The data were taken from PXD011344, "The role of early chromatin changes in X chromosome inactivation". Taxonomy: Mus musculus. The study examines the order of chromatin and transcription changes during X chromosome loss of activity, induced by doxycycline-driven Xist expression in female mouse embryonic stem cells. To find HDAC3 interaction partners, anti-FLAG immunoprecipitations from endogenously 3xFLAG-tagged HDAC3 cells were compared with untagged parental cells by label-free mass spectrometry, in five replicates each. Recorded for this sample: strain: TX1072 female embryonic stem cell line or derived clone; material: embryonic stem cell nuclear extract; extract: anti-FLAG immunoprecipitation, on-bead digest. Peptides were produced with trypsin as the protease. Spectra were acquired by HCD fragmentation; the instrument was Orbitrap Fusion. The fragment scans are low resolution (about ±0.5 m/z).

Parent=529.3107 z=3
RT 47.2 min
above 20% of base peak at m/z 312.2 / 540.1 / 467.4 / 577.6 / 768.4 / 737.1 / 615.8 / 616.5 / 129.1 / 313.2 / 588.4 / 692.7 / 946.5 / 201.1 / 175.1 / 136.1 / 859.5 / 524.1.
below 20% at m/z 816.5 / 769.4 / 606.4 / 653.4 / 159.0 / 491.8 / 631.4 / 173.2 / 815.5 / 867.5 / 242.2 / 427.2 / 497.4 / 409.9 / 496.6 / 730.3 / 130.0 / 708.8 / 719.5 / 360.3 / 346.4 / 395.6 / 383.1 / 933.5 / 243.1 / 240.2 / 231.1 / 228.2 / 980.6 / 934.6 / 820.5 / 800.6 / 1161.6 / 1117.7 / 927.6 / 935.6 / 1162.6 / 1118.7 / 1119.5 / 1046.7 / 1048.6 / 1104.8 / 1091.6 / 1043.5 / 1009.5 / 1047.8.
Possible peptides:
- LGGIKHLVDLLDHR (confidence 0.99)
Modified residues: none
Molecular formula: C71H120N22O19
Calculated monoisotopic mass: 1584.9100 Da
Intensity explained: 51%
Backbone bonds with an ion: 12 of 13
Organism: Mus musculus
Observed mass: 1584.910 Da
Fragment ions: y1 175.1, b3 228.2, y2 312.2, b7 2+ 360.3, b8 2+ 409.9, y3 427.2, b9 2+ 467.4, y13 3+ 491.8, b10 2+ 524.1, y4 540.1, b6-H2O 588.4, b6 606.4, y5 653.4, y12 2+ 708.8, b7 719.5, y13 2+ 737.1, y6 768.4, y6 isotope 769.4, b8-H2O 800.6, y7 867.5, b9 933.5, y8 980.6, b10 1046.7, b10 isotope 1047.8, y9 1117.7, y9 isotope 1118.7